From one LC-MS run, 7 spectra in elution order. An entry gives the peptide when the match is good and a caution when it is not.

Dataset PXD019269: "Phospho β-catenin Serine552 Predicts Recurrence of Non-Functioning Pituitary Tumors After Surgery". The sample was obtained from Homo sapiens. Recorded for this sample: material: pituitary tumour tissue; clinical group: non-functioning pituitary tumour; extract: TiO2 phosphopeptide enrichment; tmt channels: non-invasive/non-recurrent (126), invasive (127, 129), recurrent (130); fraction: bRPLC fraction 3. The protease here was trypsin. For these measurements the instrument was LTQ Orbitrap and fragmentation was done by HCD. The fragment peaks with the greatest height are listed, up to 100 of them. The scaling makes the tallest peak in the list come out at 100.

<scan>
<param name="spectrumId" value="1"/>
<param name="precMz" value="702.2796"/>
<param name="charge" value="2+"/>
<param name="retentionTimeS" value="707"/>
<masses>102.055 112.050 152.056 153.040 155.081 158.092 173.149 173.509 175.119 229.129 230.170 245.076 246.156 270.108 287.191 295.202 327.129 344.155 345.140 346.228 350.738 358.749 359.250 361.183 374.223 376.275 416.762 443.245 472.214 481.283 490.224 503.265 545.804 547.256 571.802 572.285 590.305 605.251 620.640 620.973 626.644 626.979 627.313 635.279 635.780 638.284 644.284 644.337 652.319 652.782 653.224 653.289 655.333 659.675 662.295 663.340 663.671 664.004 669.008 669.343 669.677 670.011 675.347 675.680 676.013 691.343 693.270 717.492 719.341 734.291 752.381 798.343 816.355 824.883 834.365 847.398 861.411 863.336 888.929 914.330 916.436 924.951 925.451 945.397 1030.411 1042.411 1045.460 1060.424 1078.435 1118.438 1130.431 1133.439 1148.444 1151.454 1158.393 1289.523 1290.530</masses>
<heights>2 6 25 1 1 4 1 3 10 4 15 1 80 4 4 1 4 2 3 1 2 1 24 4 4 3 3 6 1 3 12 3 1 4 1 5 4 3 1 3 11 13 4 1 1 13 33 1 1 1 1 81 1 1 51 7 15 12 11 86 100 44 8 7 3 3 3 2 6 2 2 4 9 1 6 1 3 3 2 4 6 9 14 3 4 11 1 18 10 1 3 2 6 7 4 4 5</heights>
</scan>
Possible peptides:
#1 (+229.16)-GSS(+79.97)EEDEDAR	98%
Error: -0.4 ppm | Residues whose order the peaks leave open: none
Peak assignments: 175.119 y1, 246.156 y2, 361.183 y3, 490.224 y4, 605.251 y5, 734.291 y6, 863.336 y7, 287.191 b1, 374.223 b2, 914.330 b6, 1158.393 b8, 158.092 y1-NH3, 229.129 y2-NH3, 344.155 y3-NH3, 472.214 y4-H2O, 443.245 b3-H3PO4, 572.285 b4-H3PO4, 816.355 b6-H3PO4, 945.397 b7-H3PO4, 1060.424 b8-H3PO4, 346.228 a2, 653.289 precursor-H3PO4²⁺, 693.270 precursor-H2O²⁺, 102.055 immonium E, 230.170 intact tag

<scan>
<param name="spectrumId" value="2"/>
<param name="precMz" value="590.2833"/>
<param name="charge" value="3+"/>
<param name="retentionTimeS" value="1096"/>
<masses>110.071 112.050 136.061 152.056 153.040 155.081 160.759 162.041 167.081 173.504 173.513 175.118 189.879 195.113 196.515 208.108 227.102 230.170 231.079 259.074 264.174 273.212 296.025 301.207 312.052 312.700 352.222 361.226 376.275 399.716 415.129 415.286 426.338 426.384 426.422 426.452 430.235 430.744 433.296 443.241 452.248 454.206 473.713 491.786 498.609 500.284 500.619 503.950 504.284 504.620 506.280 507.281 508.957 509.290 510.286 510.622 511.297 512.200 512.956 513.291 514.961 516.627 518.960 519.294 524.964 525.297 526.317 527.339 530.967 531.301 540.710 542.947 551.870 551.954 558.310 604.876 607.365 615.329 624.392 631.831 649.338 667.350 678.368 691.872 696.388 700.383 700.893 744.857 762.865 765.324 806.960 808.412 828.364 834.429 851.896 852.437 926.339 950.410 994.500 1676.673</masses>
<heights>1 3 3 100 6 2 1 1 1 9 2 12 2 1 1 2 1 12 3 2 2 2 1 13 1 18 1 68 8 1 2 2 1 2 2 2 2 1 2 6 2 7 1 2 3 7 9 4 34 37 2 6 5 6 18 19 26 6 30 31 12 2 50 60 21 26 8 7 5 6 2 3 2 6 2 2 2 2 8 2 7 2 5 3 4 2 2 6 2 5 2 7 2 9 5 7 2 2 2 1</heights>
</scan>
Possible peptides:
#1 (+229.16)-APQTS(+79.97)SS(+79.97)PPPVRR	40%
#2 (+229.16)-APQT(+79.97)SSS(+79.97)PPPVRR	25%
#3 (+229.16)-APQTSS(+79.97)S(+79.97)PPPVRR	15%
#4 (+229.16)-APQTS(+79.97)S(+79.97)SPPPVRR	10%
The peaks do not settle the modification site.
Peak assignments under the best match: 175.118 y1, 527.339 y4, 264.174 y4²⁺, 624.392 y5, 312.700 y5²⁺, 361.226 y6²⁺, 301.207 b1, 526.317 b3, 607.365 y5-NH3, 509.290 b3-NH3, 696.388 b5-H3PO4, 950.410 b7-H3PO4, 273.212 a1, 230.170 intact tag

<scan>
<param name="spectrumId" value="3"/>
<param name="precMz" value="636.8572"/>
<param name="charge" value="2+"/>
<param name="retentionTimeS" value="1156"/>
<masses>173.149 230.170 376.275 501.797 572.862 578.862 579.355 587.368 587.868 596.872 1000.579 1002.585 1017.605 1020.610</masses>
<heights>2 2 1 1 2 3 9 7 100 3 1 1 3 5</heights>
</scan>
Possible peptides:
#1 (+229.16)-S(+79.97)RSGSIK(+229.16)	25%
#2 (+229.16)-SRS(+79.97)GSIK(+229.16)	20%
#3 (+229.16)-SRSGS(+79.97)IK(+229.16)	15%
#4 none of these	40%
The peaks do not settle the modification site.
Peak assignments under the best match: 376.275 y1, 587.868 precursor-H3PO4²⁺, 230.170 intact tag

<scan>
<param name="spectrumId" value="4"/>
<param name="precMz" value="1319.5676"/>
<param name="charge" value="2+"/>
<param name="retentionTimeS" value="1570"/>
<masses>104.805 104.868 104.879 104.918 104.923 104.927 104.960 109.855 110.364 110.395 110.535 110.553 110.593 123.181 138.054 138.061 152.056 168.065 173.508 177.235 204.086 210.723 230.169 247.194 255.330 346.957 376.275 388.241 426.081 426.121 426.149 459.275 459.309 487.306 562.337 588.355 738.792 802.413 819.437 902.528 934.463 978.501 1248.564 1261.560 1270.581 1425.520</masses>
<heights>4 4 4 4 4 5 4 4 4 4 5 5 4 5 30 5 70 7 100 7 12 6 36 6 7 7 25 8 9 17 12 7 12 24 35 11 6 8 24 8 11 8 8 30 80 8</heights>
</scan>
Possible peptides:
#1 (+229.16)-TGVTSTSDS(+79.97)EEEGDDQEGEK(+229.16)	60%
#2 (+229.16)-TGVTS(+79.97)TSDSEEEGDDQEGEK(+229.16)	15%
#3 (+229.16)-TGVTSTS(+79.97)DSEEEGDDQEGEK(+229.16)	10%
#4 none of these	15%
The peaks do not settle the modification site.
Peak assignments under the best match: 376.275 y1, 562.337 y3, 819.437 y5, 934.463 y6, 388.241 b2, 487.306 b3, 588.355 b4, 978.501 b8, 802.413 y5-NH3, 459.309 a3, 1270.581 precursor-H3PO4²⁺, 230.169 intact tag

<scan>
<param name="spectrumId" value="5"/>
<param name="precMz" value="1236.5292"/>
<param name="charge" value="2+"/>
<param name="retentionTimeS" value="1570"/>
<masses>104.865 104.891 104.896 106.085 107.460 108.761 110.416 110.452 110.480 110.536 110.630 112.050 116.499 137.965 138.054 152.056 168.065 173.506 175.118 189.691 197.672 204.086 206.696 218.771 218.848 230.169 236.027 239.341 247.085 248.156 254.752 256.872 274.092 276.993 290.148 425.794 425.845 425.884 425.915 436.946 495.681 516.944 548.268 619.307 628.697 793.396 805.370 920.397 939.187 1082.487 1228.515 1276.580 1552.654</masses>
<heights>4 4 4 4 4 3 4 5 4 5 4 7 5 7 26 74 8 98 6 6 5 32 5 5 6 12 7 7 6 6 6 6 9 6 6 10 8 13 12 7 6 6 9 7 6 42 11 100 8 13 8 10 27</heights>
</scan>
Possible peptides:
#1 (+229.16)-AC(+57.02)SAGEDPNGSDSSDSAFQNAR	90%
Error: -0.8 ppm | Residues whose order the peaks leave open: A1-S3, G5-E6, P8-D12, S13-D15, S16-A21
Peak assignments: 175.118 y1, 793.396 y7, 1082.487 y10, 1552.654 y15, 548.268 b3, 619.307 b4, 805.370 b6, 920.397 b7, 230.169 intact tag

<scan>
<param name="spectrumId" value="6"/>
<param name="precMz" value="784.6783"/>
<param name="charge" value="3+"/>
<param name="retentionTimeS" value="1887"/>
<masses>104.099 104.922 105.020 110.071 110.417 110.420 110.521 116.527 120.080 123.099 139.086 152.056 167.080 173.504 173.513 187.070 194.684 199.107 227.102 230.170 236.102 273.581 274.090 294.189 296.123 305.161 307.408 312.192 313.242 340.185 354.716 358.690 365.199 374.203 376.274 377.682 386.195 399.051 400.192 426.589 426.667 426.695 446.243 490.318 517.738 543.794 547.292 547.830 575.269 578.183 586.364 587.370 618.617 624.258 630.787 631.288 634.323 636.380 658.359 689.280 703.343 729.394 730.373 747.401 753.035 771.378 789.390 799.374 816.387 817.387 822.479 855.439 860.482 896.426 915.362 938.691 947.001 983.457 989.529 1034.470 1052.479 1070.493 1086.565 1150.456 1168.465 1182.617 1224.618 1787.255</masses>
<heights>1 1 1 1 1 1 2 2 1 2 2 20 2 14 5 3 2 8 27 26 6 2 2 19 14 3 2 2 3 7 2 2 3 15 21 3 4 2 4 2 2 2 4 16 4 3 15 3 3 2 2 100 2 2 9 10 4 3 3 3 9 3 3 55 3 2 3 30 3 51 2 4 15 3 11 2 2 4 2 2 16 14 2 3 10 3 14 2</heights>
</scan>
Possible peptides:
#1 (+229.16)-SETSS(+79.97)NPSS(+79.97)PEIC(+57.02)PNK(+229.16)	70%
#2 (+229.16)-SETSS(+79.97)NPS(+79.97)SPEIC(+57.02)PNK(+229.16)	25%
The peaks do not settle the modification site.
Peak assignments under the best match: 376.274 y1, 490.318 y2, 587.370 y3, 294.189 y3²⁺, 747.401 y4, 374.203 y4²⁺, 860.482 y5, 989.529 y6, 543.794 y7²⁺, 446.243 b2, 547.292 b3, 634.323 b4, 915.362 b6, 729.394 y4-H2O, 730.373 y4-NH3, 703.343 b5-H3PO4, 817.387 b6-H3PO4, 1168.465 b9-H3PO4, 199.107 PE-CO internal, 227.102 PE internal, 340.185 PEI internal, 578.183 PSS(+79.97)PE internal, 230.170 intact tag

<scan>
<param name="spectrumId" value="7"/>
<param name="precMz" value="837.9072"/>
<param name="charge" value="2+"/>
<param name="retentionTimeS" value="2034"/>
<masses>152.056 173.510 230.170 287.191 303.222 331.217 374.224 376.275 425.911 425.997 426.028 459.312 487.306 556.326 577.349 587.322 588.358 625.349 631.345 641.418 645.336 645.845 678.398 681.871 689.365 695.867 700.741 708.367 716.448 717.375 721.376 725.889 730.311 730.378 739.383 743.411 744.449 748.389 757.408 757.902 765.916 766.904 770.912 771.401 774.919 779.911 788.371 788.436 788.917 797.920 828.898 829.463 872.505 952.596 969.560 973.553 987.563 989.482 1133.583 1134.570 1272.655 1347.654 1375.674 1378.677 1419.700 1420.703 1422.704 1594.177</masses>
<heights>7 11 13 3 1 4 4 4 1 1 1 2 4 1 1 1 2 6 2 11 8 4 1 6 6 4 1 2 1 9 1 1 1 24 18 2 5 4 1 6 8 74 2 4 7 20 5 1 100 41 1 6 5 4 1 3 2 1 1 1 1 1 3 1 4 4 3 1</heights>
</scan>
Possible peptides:
#1 (+229.16)-GSLTGVQTC(+57.02)RTS(+79.97)V	95%
#2 (+229.16)-GSLTGVQTC(+57.02)RT(+79.97)SV	5%
The peaks do not settle the modification site.
Error: -0.7 ppm | Residues whose order the peaks leave open: G5-V6, S12-V13
Peak assignments under the best match: 287.191 b1, 374.224 b2, 487.306 b3, 588.358 b4, 744.449 b6, 872.505 b7, 973.553 b8, 1133.583 b9, 645.336 b10²⁺, 695.867 b11²⁺, 989.482 y9-H3PO4, 1272.655 b10-NH3, 730.378 b12-H3PO4²⁺, 459.312 a3, 716.448 a6, 788.917 precursor-H3PO4²⁺, 828.898 precursor-H2O²⁺, 230.170 intact tag